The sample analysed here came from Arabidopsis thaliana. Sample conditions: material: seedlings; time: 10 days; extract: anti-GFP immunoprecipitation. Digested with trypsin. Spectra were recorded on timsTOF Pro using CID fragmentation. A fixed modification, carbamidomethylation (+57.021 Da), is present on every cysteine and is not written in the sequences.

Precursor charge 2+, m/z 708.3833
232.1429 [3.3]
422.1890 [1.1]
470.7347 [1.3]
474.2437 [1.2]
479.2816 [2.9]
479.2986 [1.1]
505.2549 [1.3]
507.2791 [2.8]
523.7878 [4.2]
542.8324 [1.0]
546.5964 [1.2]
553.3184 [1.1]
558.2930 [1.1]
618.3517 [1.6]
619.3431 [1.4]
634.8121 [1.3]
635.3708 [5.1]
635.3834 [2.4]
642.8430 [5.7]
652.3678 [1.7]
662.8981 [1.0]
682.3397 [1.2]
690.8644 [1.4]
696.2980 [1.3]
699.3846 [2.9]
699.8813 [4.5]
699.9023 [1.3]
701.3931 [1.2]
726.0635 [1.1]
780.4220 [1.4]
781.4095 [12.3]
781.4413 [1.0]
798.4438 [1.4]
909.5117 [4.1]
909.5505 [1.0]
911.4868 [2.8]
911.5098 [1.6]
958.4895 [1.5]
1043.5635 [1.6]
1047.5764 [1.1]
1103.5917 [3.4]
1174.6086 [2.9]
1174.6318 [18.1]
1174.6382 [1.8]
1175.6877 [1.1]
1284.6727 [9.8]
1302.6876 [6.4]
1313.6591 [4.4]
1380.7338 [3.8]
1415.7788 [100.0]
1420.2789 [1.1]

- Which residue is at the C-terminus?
  The residue is arginine (R).

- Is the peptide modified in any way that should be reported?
  No, none.

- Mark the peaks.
  y2 232.14, b8-18^2 470.73, a5 479.28, b5 507.28, y8^2 523.79, y5 618.35, b6 635.37, p-18^2 699.38, p-17^2 699.88, b7-18 780.42, y6 781.41, b7 798.44, y7 909.51, y9 1103.59, y10 1174.63, y11 1302.69, p 1415.78

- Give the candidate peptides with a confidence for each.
  * LQAGHKYCLLGR, probability 0.98

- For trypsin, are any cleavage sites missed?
  1 found, after K6.